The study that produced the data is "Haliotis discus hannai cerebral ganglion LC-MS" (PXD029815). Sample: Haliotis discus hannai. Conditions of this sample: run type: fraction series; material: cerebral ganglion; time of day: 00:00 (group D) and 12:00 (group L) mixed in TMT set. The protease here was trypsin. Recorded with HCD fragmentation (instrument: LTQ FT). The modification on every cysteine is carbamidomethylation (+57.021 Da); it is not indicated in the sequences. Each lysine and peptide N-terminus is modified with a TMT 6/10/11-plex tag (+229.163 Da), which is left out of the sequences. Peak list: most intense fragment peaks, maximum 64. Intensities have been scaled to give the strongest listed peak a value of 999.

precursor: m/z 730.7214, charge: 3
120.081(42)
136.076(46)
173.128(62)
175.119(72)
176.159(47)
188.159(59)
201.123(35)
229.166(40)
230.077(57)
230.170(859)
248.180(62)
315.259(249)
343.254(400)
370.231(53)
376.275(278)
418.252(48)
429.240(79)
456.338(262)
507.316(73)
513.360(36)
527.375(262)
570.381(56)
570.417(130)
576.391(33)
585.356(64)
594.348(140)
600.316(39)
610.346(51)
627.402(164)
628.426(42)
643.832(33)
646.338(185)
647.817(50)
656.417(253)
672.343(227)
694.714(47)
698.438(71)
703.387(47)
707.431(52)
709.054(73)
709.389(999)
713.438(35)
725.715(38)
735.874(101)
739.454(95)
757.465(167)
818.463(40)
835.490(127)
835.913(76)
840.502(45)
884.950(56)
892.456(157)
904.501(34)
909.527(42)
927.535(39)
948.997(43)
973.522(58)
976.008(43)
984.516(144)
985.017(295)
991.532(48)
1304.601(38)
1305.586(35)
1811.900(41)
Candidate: ILAETM[Oxidation]SINDQLSMK with a sodium ion in place of a proton (+21.982 Da); the site is not settled
Chance of being right: 0.90
Protein: Paramyosin (A0A286QYA2) | Residues: 783-797 | Precursor neutral mass: 2189.142 Da
Fragment annotation:
ion	m/z
tag ion	230.170
a1	315.259
b1	343.254
y1	376.275
y5++	418.252
b2	456.338
y2	507.316
b3	527.375
y3	594.348
y8++	600.316
a4	628.426
y9++	643.832
b4	656.417
y4	707.431
precursor-CH4SO+++	709.389
b5-H2O	739.454
b5	757.465
y5-NH3	818.463
y5	835.490
b6-CH4SO	840.502
b6	904.501
b7-CH4SO	927.535
b7-H2O	973.522
b7	991.532